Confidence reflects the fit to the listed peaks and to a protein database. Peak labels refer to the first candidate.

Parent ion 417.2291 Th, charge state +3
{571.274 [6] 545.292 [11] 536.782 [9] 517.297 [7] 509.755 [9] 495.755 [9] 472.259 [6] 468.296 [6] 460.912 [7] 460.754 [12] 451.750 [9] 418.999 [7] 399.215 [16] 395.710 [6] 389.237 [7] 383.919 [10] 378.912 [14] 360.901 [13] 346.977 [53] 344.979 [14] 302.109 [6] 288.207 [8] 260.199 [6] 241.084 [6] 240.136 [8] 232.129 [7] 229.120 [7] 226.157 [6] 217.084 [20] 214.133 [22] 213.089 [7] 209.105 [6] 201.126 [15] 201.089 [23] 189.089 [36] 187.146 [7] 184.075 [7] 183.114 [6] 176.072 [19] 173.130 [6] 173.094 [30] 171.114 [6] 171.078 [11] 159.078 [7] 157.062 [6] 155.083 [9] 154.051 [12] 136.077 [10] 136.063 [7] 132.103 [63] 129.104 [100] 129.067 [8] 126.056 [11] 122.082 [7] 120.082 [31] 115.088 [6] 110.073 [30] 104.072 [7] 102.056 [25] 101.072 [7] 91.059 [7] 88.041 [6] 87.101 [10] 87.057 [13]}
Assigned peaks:
88.041 D immonium
102.056 E immonium
110.073 H immonium
132.103 y1
189.089 a2
217.084 b2
260.199 y2
451.750 y8-H2O²⁺
460.754 y8²⁺
468.296 y4
517.297 y9²⁺
Suggested sequence: SELSDLHAHKL
Match probability: 0.99
Other candidates: -
PTMs: none
Molecular formula: C54H88N16O18
Calculated mass: 1248.6463 Da
Share of listed intensity explained: 25%
Bonds covered: 5 of 10
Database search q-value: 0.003
Species: Bos taurus
Neutral mass: 1248.665 Da
Stretches of unproven order: S1-E2, S4-H7, A8-H9

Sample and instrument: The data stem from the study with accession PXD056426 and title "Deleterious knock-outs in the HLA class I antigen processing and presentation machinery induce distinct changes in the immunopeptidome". The sample analysed here came from Homo sapiens. The study examines how knocking out single genes of the HLA class I antigen processing and presentation machinery (B2M, TAP1, TAP2, TAPBP, IRF2, PDIA3, ERAP1, GANAB, SPPL3, CANX, CALR) in isogenic HAP1 cells changes the presented immunopeptidome compared with wild type cells. Three biological replicates per clone were immunoprecipitated for HLA-I peptides and measured by DDA and DIA, alongside shotgun proteomics. Recorded for this sample: strain: HAP1; material: cultured cells; extract: HLA class I immunopeptides (W6/32 immunoprecipitation). Was there a digestion step? No, the peptides were measured without protease treatment. Spectra were acquired by HCD fragmentation; the instrument was Q Exactive HF.